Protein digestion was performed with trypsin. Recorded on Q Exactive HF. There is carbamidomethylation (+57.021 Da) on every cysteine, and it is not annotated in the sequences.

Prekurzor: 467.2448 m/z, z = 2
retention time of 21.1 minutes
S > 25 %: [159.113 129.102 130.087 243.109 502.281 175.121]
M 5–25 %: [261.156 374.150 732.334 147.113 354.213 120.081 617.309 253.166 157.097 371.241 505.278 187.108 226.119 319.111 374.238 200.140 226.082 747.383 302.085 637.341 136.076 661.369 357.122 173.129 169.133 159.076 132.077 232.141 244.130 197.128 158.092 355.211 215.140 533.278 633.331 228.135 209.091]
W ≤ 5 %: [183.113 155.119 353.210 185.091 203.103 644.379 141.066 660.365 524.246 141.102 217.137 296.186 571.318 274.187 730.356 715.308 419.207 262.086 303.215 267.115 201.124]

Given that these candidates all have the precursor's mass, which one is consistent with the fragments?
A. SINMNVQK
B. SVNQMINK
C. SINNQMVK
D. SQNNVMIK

Choice B (SVNQMINK).

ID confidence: high
Peak identities:
* 129.102 = y1-H2O
* 130.087 = y1-NH3
* 147.113 = y1
* 159.113 = a2
* 187.108 = b2
* 244.130 = y2-NH3
* 261.156 = y2
* 374.150 = int(NQM)
* 374.238 = y3
* 505.278 = y4
* 730.356 = y6-NH3
* 747.383 = y6